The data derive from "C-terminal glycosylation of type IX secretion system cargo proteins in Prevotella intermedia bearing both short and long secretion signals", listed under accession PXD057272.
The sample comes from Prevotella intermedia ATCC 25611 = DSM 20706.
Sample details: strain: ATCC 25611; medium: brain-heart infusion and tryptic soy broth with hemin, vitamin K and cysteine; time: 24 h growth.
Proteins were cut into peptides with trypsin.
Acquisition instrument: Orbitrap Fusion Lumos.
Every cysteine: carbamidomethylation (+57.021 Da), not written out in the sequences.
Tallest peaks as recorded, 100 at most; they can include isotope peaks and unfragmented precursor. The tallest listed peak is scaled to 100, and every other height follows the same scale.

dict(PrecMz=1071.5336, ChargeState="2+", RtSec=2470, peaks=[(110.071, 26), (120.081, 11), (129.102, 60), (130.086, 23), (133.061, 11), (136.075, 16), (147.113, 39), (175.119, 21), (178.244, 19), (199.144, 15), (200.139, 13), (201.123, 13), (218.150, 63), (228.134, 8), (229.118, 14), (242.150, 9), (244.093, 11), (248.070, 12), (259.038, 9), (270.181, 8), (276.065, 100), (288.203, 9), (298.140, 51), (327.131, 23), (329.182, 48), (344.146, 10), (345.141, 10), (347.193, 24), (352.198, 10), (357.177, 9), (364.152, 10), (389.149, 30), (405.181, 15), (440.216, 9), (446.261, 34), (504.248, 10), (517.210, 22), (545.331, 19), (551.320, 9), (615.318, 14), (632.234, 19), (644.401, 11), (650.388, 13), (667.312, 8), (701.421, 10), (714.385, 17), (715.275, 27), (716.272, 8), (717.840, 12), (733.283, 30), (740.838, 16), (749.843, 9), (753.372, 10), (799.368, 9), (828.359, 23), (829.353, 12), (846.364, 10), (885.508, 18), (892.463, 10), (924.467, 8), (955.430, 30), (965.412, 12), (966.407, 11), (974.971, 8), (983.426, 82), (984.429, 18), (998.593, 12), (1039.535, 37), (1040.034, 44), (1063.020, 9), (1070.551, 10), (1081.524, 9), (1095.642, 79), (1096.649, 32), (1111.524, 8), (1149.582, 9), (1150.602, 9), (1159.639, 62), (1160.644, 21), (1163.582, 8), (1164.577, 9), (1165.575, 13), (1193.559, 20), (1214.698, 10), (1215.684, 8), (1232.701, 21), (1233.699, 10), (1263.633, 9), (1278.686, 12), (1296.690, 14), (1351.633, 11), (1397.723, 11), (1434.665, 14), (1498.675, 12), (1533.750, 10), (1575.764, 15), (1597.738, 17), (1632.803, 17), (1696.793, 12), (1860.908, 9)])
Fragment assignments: 110.071 -> imm(H) | 129.102 -> y1-H2O | 130.086 -> y1-NH3 | 147.113 -> y1 | 199.144 -> internal VV | 200.139 -> y2-H2O | 201.123 -> y2-NH3 | 218.150 -> y2 | 229.118 -> internal VE | 242.150 -> internal IQ | 244.093 -> internal QD | 248.070 -> a2 | 276.065 -> b2 | 327.131 -> internal QDT-H2O | 329.182 -> y3-H2O | 345.141 -> internal QDT | 347.193 -> y3 | 352.198 -> internal TLH | 357.177 -> internal IQD | 389.149 -> b3 | 405.181 -> internal GTM[Oxidation]V | 446.261 -> y4 | 517.210 -> b4 | 545.331 -> y5 | 615.318 -> internal PLGTM[Oxidation]V | 632.234 -> b5 | 644.401 -> y6 | 667.312 -> b12-H2O^2 | 715.275 -> b6-H2O | 716.272 -> b6-H2O iso1 | 733.283 -> b6 | 740.838 -> b13-H2O^2 | 749.843 -> b13^2 | 799.368 -> b14^2 | 828.359 -> b7-H2O | 846.364 -> b7 | 885.508 -> y9-CH4SO | 955.430 -> a8 | 965.412 -> b8-H2O | 966.407 -> b8-H2O iso1 | 983.426 -> b8 | 984.429 -> b8 iso1 | 998.593 -> y10-CH4SO | 1039.535 -> parent-CH4SO^2 | 1040.034 -> parent-CH4SO^2 iso1 | 1063.020 -> parent-NH3^2 | 1095.642 -> y11-CH4SO | 1096.649 -> y11-CH4SO iso1 | 1159.639 -> y11 | 1160.644 -> y11 iso1 | 1165.575 -> a10 | 1193.559 -> b10 | 1232.701 -> y12-CH4SO | 1233.699 -> y12-CH4SO iso1 | 1278.686 -> y12-H2O | 1296.690 -> y12 | 1351.633 -> b12 | 1434.665 -> b13-CH4SO | 1498.675 -> b13 | 1597.738 -> b14 | 1632.803 -> b15-CH4SO | 1696.793 -> b15 | 1860.908 -> b17-CH4SO
Matches:
* DCIQDTLHPLGTM[Oxidation]VVVEAK (0.99)
Modified residues: oxidation on M13
Calculated monoisotopic mass: 2141.0497 Da
From protein: GTP cyclohydrolase 1 (folE, A0A0T7ANB3)
Residues: 134-152
Protein's organism: Prevotella intermedia
Order not shown by the fragments: D1-C2, P9-L10, G11-T12